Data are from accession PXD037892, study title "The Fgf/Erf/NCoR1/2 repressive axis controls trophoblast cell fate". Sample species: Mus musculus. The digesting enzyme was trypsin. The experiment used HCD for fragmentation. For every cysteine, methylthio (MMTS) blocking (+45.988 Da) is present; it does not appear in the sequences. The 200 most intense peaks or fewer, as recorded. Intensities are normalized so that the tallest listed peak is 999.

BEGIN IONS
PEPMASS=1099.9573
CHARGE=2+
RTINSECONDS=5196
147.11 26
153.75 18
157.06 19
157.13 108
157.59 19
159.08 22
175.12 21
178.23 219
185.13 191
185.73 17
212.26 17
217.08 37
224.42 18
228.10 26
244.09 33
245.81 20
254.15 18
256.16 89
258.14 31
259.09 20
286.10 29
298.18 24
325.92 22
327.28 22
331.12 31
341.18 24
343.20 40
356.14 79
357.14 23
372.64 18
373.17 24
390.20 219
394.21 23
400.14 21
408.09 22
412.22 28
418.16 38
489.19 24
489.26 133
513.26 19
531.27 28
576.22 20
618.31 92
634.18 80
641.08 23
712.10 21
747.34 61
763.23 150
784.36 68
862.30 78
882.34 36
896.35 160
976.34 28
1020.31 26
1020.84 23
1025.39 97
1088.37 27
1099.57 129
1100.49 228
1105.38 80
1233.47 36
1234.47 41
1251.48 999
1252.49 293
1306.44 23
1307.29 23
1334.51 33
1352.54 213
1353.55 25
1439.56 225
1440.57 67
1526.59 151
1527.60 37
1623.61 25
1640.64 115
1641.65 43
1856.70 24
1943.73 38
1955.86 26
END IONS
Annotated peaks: 147.11 y1+ +K; 390.20 y3+ +NE; 489.26 y4+ +V; 618.31 y5+ +E; 747.34 y6+ +E; 896.35 y7+ +C; 1025.39 y8+ +E; 1251.48 y10+ +PE; 1352.54 y11+ +T; 1439.56 y12+ +S; 1526.59 y13+ +S; 1640.64 y14+ +N; 1856.70 y16+ +SE; 1943.73 y17+ +S; 185.13 b2+ +AL; 256.16 b3+ +A; 343.20 b4+ +S; 258.14 y2-H2O+; 373.17 y3-NH3+; 1233.47 y10-H2O+; 1234.47 y10-NH3+; 1334.51 y11-H2O+; 1623.61 y14-NH3+; 412.22 b5-H2O+; 157.13 a2+; 159.08 internal AS; 217.08 internal SE; 244.09 internal EN; 259.09 internal EE; 331.12 internal SEN; 356.14 internal PEE; 408.09 internal EEC; 418.16 internal SSEN; 634.18 internal PEECE; 763.23 internal PEECEE; 1252.49 y10+ iso1; 1353.55 y11+ iso1; 1440.57 y12+ iso1; 1527.60 y13+ iso1; 1641.65 y14+ iso1
Candidate: ALASSENSSTPEECEEVNEK - 99%
Modifications: only the fixed ones; Theoretical neutral mass: 2197.8991 Da; Precursor mass error: +0.4 ppm; Explained intensity: 73%; Bonds covered: 15 of 19; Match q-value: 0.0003; Source protein: Nucleolar protein 56 (Nop56, Q9D6Z1); Residues: 458-477; Measured neutral mass: 2197.900 Da; Order not fixed by the main ion series: A1-L2, S5-E6, P11-E12, N18-E19